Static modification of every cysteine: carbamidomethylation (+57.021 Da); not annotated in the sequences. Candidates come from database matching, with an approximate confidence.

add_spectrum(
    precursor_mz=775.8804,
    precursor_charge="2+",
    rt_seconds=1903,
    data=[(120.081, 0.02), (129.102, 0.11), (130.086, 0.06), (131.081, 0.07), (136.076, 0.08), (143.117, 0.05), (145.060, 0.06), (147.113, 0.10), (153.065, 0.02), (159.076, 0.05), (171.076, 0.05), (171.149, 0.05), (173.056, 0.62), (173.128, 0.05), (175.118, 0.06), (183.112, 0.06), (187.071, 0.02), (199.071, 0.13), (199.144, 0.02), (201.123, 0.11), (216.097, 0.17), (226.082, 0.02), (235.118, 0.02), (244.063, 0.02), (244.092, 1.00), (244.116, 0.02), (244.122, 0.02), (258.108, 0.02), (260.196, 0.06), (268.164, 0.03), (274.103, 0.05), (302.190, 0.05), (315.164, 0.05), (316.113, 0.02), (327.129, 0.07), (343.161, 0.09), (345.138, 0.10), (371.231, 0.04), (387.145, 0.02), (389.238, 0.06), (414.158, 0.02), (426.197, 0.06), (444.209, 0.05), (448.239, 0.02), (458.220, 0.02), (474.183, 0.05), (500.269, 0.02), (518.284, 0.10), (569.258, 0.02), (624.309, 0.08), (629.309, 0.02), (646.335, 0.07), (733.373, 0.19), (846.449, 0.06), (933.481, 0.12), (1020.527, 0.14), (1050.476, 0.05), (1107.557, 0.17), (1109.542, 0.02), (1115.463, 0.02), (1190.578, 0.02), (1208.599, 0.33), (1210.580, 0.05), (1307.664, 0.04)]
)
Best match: DGAVTSSSLSQEELK [confident]
Modifications: none; Molecular formula: C63H107N17O28; Theoretical neutral mass: 1549.7471 Da; Matched intensity: 79%; Backbone bonds with an ion: 13 of 14; Species: Phaeodactylum tricornutum; Measured neutral mass: 1549.746 Da; Stretches of unproven order: D1-G2
Explained peaks: y1-H2O 129.102, y1-NH3 130.086, a2 145.060, y1 147.113, b2 173.056, int. VT-CO 173.128, int. VT-H2O 183.112, int. VT 201.123, a3 216.097, b3-H2O 226.082, b3 244.092, int. QE 258.108, y2 260.196, a4 315.164, int. SQE-H2O 327.129, b4 343.161, int. SQE 345.138, y3-H2O 371.231, y3 389.238, b5-H2O 426.197, b5 444.209, int. LSQE 458.220, int. SQEE 474.183, y4-H2O 500.269, y4 518.284, y5-NH3 629.309, y5 646.335, y6 733.373, y7 846.449, y8 933.481, y9 1020.527, y10 1107.557, y11-H2O 1190.578, y11 1208.599, y12 1307.664

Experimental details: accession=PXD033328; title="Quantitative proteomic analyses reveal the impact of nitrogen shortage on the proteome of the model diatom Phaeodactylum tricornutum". The sample comes from Phaeodactylum tricornutum. Experimental condition: strain: Pt1 CCMP2561; material: cells; time: 7 days. Proteins were digested with trypsin. Data were collected with HCD fragmentation on Q Exactive HF.